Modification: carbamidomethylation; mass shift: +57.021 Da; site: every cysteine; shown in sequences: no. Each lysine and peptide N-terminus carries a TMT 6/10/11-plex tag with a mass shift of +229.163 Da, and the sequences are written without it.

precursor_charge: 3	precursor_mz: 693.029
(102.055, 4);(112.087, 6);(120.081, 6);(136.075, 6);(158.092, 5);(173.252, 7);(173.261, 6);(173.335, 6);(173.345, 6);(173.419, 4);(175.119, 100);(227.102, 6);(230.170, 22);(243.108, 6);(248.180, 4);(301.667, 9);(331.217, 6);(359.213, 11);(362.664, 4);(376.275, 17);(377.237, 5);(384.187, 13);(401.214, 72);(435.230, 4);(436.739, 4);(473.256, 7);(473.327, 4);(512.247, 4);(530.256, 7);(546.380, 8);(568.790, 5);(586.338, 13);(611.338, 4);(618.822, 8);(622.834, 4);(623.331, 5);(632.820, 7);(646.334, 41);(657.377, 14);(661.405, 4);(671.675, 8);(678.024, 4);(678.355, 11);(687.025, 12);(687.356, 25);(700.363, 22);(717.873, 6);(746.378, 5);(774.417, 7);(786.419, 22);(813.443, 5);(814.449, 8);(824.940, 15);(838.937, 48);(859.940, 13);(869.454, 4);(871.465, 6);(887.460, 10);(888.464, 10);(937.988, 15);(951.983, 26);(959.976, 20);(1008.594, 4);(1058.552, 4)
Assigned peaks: none
Top candidate: no confident match
Neutral mass: 2076.065 Da

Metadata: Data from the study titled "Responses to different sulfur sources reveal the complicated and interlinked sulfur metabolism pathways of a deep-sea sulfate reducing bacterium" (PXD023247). Organism(s): Oceanidesulfovibrio marinus. Sample conditions: run type: fraction series; strain: CS1; material: cells. For digestion, trypsin was used. Instrument = Q Exactive Plus; fragmentation = HCD.